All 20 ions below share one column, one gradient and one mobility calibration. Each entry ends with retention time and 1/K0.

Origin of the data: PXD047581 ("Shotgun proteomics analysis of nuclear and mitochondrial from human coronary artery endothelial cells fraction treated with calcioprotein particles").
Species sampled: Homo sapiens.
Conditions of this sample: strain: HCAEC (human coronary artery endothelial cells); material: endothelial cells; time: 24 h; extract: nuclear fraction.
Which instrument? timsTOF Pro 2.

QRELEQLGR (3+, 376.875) RT 10.2 min; 1/K0 = 0.735
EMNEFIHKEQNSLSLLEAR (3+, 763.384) RT 34.1 min; 1/K0 = 0.950
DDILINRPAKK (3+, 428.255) RT 10.9 min; 1/K0 = 0.708
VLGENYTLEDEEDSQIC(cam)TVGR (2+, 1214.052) RT 33.1 min; 1/K0 = 1.234
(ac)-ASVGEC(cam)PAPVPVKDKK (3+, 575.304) RT 16.4 min; 1/K0 = 0.798
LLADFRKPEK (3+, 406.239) RT 13.0 min; 1/K0 = 0.703
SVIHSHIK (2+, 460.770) RT 7.2 min; 1/K0 = 0.804
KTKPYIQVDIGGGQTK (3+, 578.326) RT 16.0 min; 1/K0 = 0.831
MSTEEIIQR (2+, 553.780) RT 18.0 min; 1/K0 = 0.875
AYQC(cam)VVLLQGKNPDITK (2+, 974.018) RT 27.2 min; 1/K0 = 1.217
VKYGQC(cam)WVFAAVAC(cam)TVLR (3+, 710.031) RT 48.4 min; 1/K0 = 0.958
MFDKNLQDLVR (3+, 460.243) RT 30.0 min; 1/K0 = 0.787
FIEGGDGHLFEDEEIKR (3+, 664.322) RT 25.6 min; 1/K0 = 0.915
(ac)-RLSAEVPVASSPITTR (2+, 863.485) RT 51.0 min; 1/K0 = 1.124
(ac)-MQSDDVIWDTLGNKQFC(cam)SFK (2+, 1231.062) RT 49.1 min; 1/K0 = 1.335
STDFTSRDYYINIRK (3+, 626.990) RT 22.2 min; 1/K0 = 0.889
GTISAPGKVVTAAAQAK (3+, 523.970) RT 17.4 min; 1/K0 = 0.864
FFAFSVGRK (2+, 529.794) RT 23.2 min; 1/K0 = 0.860
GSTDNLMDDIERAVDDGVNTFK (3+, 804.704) RT 51.8 min; 1/K0 = 0.926
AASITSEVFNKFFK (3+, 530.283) RT 42.1 min; 1/K0 = 0.818